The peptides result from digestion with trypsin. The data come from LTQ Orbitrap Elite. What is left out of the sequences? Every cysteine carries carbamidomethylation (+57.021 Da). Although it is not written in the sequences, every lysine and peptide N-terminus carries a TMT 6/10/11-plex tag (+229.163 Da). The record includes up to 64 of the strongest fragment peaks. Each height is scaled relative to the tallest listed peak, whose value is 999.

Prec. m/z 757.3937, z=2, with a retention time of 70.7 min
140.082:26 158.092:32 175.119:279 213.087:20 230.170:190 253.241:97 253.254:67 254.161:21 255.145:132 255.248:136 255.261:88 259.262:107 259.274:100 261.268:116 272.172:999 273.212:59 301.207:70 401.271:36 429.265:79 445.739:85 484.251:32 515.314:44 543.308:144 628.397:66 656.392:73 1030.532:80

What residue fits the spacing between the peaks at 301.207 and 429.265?
Peak-to-peak difference 128.058; matches glutamine (Q), residue mass 128.059.

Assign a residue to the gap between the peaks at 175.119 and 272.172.
Measured gap 97.053 versus residue mass 97.053: a match to proline (P).

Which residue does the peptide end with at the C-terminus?
Arginine, written R.

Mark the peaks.
158.092 y1-NH3, 175.119 y1, 213.087 internal DP, 230.170 whole tag, 254.161 y2-H2O, 255.145 y2-NH3, 272.172 y2, 273.212 a1, 301.207 b1, 401.271 a2, 429.265 b2, 484.251 y4, 515.314 a3, 543.308 b3, 628.397 a4, 656.392 b4, 1030.532 b8

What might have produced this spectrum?
AQNITASDPDPR 0.99